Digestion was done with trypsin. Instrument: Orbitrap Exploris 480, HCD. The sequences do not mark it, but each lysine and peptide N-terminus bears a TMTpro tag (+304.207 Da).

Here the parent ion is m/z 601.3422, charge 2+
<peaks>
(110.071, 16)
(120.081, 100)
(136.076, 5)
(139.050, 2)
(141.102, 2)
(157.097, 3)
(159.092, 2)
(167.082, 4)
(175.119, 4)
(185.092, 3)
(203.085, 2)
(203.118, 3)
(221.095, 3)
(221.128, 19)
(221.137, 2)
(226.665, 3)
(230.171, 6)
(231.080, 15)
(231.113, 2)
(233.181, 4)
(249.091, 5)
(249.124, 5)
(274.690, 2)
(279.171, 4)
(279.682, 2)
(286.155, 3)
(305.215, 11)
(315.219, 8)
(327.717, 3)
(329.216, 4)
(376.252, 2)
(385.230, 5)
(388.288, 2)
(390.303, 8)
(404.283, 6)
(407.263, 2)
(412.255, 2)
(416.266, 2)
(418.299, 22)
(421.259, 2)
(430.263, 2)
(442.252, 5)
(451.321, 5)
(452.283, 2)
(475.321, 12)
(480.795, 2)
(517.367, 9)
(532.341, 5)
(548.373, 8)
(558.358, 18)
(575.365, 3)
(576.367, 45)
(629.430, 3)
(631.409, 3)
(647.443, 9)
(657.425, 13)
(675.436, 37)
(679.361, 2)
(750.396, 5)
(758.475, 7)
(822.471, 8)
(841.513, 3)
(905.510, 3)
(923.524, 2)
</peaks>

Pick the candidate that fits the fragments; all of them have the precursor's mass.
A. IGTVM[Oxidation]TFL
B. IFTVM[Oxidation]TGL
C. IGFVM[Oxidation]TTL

Result: A, IGTVM[Oxidation]TFL. Matched b and y ions by option: 7 for A, 1 for B and 2 for C.

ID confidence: very high, 99%
Marked peaks: 120.081: Imm-F, 221.095: internal M[Oxidation]T-CO, 221.128: internal TF-CO, 231.080: internal M[Oxidation]T-H2O, 231.113: internal TF-H2O, 249.091: internal M[Oxidation]T, 249.124: internal TF, 279.171: y2, 305.215: cleaved tag, 390.303: a1, 418.299: b1, 475.321: b2, 548.373: a3, 558.358: b3-H2O, 576.367: b3, 647.443: a4, 657.425: b4-H2O, 675.436: b4, 758.475: b5-CH4SO, 822.471: b5, 905.510: b6-H2O, 923.524: b6